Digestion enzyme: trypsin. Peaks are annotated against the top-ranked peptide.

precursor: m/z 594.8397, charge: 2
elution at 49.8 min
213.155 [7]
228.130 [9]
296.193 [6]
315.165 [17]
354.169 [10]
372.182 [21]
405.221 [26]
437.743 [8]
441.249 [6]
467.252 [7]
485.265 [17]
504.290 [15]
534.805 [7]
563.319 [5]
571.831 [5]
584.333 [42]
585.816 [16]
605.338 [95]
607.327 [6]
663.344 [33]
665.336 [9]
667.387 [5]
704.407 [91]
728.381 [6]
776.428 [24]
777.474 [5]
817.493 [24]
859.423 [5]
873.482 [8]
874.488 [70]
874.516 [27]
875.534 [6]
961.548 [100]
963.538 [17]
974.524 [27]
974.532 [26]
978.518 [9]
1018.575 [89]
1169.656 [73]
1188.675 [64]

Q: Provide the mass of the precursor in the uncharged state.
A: 1187.665 Da, the result of (m/z minus 1.00728) times 2.

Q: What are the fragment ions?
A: {"b_2": 228.13, "b_3": 315.17, "b_4-H2O": 354.17, "b_4": 372.18, "y_3": 405.22, "b_5-H2O": 467.25, "b_5": 485.27, "y_4": 504.29, "b_6": 584.33, "y_5": 605.34, "b_7-H2O": 667.39, "y_6": 704.41, "y_7": 817.49, "y_8": 874.52, "y_9": 961.55, "y_10": 1018.58}

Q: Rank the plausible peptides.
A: [+57.0215]-IGSGLVTVMVR (85%) or none of these (15%)

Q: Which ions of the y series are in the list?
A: y3, y4, y5, y6, y7, y8, y9 and y10.

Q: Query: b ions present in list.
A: b2, b3, b4, b5 and b6.